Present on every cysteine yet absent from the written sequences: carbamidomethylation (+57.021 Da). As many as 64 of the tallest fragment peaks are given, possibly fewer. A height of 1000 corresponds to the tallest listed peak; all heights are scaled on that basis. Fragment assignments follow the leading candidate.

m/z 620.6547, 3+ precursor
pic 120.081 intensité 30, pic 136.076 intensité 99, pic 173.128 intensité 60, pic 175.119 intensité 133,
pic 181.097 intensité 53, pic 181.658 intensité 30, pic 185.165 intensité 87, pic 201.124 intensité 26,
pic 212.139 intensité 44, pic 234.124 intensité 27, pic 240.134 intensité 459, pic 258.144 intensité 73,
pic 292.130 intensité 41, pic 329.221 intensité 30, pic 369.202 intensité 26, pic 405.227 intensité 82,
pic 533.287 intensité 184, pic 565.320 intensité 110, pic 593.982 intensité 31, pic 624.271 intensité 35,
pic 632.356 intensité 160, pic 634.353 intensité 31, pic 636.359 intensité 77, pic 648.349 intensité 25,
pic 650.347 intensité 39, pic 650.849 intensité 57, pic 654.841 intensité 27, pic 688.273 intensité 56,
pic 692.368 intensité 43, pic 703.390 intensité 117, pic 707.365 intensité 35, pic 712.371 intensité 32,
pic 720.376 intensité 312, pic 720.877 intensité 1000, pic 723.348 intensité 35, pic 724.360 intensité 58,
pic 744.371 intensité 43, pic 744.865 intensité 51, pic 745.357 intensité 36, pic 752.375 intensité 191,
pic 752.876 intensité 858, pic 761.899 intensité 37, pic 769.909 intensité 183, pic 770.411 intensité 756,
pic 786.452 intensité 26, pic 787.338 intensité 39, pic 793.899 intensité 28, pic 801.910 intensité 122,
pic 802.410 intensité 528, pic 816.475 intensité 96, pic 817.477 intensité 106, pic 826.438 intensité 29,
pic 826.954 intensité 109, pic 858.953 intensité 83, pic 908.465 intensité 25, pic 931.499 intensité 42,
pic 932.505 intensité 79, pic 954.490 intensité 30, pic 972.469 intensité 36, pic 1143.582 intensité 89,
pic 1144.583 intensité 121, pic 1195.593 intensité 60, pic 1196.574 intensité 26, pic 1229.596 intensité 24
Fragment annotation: 175.119 y1; 240.134 b3-18; 258.144 b3; 405.227 y3; 533.287 y4; 632.356 y5; 650.347 y11(2+); 650.849 y11(2+) isotope; 703.390 y6; 720.376 y13-64(2+); 752.375 y13(2+); 769.909 y14-64(2+); 801.910 y14(2+); 816.475 y7; 931.499 y8; 1143.582 y10; 1144.583 y10 isotope
Candidates, best first: {"GSLVGM(ox)RPDDLAVQMVR": "99%"}
PTMs: oxidation on M6
Error: +1.6 ppm
Matched intensity: 32%
Bonds covered: 11 of 16
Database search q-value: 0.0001
Source protein: Probable beta-ketoacyl CoA thiolase FadA3 (fadA3, O53422)

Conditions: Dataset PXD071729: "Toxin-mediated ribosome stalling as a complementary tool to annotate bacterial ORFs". Taxonomy: Mycobacterium tuberculosis H37Rv. Enzyme: trypsin. The measurements were made on Orbitrap Eclipse.